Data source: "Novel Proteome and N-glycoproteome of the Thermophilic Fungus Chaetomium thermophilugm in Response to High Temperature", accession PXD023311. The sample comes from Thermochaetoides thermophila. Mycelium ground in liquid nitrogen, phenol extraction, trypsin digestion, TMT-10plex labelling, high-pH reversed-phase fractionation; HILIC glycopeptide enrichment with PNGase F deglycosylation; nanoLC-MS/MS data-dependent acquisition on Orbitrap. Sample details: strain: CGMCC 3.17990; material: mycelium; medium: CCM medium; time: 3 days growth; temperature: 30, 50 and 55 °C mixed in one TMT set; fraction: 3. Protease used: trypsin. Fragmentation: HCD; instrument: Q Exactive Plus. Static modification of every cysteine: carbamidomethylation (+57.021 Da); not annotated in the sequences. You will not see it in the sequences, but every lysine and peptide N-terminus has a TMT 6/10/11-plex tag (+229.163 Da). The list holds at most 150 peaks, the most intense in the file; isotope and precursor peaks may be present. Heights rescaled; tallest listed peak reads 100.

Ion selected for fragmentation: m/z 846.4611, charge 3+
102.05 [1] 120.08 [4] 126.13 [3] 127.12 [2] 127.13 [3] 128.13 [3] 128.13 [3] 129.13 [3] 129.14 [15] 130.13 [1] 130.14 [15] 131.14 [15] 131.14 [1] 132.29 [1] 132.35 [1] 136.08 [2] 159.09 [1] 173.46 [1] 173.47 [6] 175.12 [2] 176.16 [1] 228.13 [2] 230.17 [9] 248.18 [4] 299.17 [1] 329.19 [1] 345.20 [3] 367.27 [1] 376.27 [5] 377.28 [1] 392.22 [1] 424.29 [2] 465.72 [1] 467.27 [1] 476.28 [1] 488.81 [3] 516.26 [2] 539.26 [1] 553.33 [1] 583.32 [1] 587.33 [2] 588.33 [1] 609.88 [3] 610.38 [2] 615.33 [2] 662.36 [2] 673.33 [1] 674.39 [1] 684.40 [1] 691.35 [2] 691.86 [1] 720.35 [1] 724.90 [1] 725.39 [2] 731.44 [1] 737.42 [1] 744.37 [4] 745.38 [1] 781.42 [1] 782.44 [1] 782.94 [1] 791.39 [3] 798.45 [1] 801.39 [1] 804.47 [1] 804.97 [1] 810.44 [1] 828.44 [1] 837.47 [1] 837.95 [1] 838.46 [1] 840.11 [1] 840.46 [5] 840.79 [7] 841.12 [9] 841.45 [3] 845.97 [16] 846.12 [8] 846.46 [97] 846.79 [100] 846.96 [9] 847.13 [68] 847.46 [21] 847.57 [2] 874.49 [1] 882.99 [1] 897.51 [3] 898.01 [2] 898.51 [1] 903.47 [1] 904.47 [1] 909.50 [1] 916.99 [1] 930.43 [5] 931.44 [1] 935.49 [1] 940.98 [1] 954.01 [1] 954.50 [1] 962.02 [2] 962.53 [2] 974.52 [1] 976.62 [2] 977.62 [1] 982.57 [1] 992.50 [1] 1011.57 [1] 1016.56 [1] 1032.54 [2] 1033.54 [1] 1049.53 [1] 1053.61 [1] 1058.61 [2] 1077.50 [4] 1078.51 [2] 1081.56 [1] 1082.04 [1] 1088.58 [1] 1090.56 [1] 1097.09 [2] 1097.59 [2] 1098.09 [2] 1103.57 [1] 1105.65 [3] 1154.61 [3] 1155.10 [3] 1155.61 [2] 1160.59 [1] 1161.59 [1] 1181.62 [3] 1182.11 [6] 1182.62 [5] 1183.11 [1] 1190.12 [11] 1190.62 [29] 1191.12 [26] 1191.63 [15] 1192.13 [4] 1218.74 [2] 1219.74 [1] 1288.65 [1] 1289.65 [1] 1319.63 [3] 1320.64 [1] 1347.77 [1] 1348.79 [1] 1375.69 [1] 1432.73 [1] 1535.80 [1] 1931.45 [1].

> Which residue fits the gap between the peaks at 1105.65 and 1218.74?
A residue mass of 113.08, that of leucine or isoleucine (L/I), matches the observed gap of 113.09.

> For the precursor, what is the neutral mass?
Evaluating 3 × (m/z − 1.00728) gives 2536.361 Da.

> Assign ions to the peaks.
y1 (376.27), y2(2+) (367.27), y3(2+) (424.29), y4 (976.62), y4(2+) (488.81), y5 (1105.65), y5(2+) (553.33), y6 (1218.74), y6(2+) (609.88), y7 (1347.77), y7(2+) (674.39), y9(2+) (804.47), y11(2+) (897.51), y12(2+) (962.02), y13(2+) (1011.57), y15(2+) (1097.09), b1 (345.20), b3 (516.26), b4 (615.33), b5 (744.37), b6 (801.39), b7 (930.43), b8 (1077.50), b10 (1319.63), b11 (1432.73), b15(2+) (1081.56), y15-17(2+) (1088.58), a4 (587.33), parent-18(3+) (840.46), parent(3+) (846.46), imm E (102.05), imm F (120.08), whole tag (230.17), tag reporter (126.13), tag reporter (127.12), tag reporter (127.13), tag reporter (128.13), tag reporter (128.13), tag reporter (129.13), tag reporter (129.14), tag reporter (130.13), tag reporter (130.14), tag reporter (131.14), tag reporter (131.14), y1 13C (377.28), a4 13C (588.33), y6(2+) 13C (610.38), b5 13C (745.38), y9(2+) 13C (804.97), parent-18(3+) 13C (840.79), parent-18(3+) 13C2 (841.12), parent-18(3+) 13C3 (841.45), parent(3+) 13C (846.79), parent(3+) 13C2 (847.13), parent(3+) 13C3 (847.46), y11(2+) 13C (898.01), y11(2+) 13C2 (898.51), b7 13C (931.44), y12(2+) 13C (962.53), y4 13C (977.62), b8 13C (1078.51), y15(2+) 13C (1097.59), y15(2+) 13C2 (1098.09), y6 13C (1219.74), b10 13C (1320.64)

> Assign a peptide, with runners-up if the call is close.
{"DGNVEGEFLELEENKK": 0.99}

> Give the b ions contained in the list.
b1, b3, b4, b5, b6, b7, b8, b10, b11 and b15.

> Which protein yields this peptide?
Putative chaperone binding protein (CTHT_0043630, G0S8W2, Chaetomium thermophilum), residues 246 to 261.

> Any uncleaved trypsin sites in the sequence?
The chain stayed uncut after K15, which makes 1.